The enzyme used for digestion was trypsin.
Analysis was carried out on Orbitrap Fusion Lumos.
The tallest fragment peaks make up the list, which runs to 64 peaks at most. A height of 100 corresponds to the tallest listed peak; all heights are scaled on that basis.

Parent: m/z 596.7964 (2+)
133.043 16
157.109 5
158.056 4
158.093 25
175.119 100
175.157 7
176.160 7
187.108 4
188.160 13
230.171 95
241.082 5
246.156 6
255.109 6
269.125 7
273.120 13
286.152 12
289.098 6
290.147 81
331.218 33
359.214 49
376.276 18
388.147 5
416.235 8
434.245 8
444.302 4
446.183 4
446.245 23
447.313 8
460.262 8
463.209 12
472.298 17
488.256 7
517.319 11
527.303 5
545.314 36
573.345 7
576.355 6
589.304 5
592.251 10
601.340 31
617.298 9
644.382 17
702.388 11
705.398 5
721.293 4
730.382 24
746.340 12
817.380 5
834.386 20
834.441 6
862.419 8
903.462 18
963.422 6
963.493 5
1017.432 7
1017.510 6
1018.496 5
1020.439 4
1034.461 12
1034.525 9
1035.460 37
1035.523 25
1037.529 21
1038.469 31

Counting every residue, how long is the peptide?
The peptide is 7 residues long.

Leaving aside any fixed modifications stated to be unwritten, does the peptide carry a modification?
Yes - a TMT 6/10/11-plex tag on the N-terminus and carbamidomethylation on C5.

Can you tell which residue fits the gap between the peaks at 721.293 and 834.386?
Between the peaks lies a gap of 113.093, matching leucine or isoleucine (L/I), for which the residue mass is 113.084.

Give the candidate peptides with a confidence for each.
[+229.1629]-ELEEC[+57.0215]QR, 98%

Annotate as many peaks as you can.
133.04 (C(cam) immonium) | 157.11 (y1-H2O) | 158.09 (y1-NH3) | 175.12 (y1) | 230.17 (cleaved tag) | 286.15 (y2-NH3) | 331.22 (a1) | 359.21 (b1) | 444.30 (a2) | 446.18 (y3-NH3) | 463.21 (y3) | 472.30 (b2) | 573.35 (a3) | 592.25 (y4) | 601.34 (b3) | 702.39 (a4) | 721.29 (y5) | 730.38 (b4) | 834.39 (y6)
Probable second peptide in the scan: [+229.1629]-ESVVSGDDR (2+, m/z 596.81): 290.15 (y2) | 446.25 (b2) | 545.31 (b3) | 644.38 (b4) | 903.46 (b7) | 1018.50 (b8)